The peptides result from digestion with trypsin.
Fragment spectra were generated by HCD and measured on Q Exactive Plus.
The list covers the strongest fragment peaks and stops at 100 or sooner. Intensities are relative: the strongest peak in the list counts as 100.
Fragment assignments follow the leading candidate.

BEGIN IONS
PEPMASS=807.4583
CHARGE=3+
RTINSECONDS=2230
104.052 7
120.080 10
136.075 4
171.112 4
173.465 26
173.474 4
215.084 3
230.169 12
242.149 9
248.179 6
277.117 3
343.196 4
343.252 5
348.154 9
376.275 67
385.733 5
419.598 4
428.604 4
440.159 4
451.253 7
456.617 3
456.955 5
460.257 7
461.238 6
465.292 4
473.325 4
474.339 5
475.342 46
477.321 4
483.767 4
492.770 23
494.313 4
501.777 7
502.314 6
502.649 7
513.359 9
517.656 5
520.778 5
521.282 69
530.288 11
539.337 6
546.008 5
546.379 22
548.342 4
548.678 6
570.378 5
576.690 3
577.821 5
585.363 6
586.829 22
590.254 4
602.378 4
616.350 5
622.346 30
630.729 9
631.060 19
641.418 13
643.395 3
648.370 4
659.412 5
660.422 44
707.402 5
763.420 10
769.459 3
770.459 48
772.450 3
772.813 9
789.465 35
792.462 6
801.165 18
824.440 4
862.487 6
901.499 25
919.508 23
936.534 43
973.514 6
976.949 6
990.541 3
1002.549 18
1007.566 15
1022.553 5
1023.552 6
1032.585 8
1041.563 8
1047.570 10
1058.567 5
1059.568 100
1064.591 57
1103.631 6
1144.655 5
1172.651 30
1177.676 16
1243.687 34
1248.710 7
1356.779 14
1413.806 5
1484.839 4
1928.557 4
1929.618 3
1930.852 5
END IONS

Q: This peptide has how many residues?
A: 20 residues in total.

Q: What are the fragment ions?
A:
104.052 → imm M
120.080 → imm F
171.112 → internal GI
230.169 → cleaved tag
242.149 → internal IGA
277.117 → internal FE
343.196 → internal TGLA
343.252 → b1
348.154 → internal AFE
376.275 → y1
460.257 → y6-NH3(2+)
475.342 → y2
513.359 → b3
546.379 → y3
570.378 → b4
616.350 → y10-NH3(2+)
641.418 → b5
643.395 → y4-NH3
660.422 → y4
770.459 → b6
789.465 → y5
901.499 → b7
919.508 → y6-NH3
936.534 → y6
990.541 → y7-NH3
1002.549 → b8
1007.566 → y7
1041.563 → b9-H2O
1047.570 → y8-NH3
1059.568 → b9
1064.591 → y8
1144.655 → a10
1172.651 → b10
1177.676 → y9
1243.687 → b11
1248.710 → y10
1356.779 → b12
1413.806 → b13
1484.839 → b14

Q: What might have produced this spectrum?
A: (tmt)-IGIGAQ(deam)MTGLALGAFENAVK(tmt) (confident)

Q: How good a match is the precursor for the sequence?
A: Error -0.8 ppm vs. calculated m/z 807.4590.